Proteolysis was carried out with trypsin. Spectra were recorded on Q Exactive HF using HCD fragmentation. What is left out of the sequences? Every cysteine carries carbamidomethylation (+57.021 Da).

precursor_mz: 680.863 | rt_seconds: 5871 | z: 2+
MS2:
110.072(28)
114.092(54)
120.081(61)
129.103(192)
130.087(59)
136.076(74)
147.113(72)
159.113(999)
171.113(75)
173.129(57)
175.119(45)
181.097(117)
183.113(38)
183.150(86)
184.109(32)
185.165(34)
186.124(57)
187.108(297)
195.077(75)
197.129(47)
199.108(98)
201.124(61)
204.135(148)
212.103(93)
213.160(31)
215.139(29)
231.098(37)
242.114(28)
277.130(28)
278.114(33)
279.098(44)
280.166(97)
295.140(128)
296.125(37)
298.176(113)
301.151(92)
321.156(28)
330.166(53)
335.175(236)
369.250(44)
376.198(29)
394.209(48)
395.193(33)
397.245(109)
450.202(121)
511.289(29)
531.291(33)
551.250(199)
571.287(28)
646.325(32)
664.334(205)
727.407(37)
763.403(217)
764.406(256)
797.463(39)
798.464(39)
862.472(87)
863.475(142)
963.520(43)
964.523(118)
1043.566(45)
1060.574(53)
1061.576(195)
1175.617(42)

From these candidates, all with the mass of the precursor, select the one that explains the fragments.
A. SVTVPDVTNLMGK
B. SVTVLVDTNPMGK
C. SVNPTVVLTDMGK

The answer is C, SVNPTVVLTDMGK.

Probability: 0.99
Annotated peaks: 129.10 y1-H2O | 130.09 y1-NH3 | 147.11 y1 | 159.11 a2 | 171.11 internal PT-CO | 173.13 internal TV-CO | 181.10 internal PT-H2O | 183.11 internal TV-H2O | 184.11 internal NP-CO | 185.17 internal VL-CO | 186.12 y2-H2O | 187.11 b2 | 197.13 internal LT-H2O | 199.11 internal PT | 201.12 internal TV | 204.14 y2 | 212.10 internal NP | 213.16 internal VL | 215.14 internal LT | 280.17 internal PTV-H2O | 298.18 internal PTV | 301.15 b3 | 330.17 internal LTD | 335.18 y3 | 397.25 internal PTVV | 450.20 y4 | 551.25 y5 | 646.33 y6-H2O | 664.33 y6 | 763.40 y7 | 862.47 y8 | 963.52 y9 | 1060.57 y10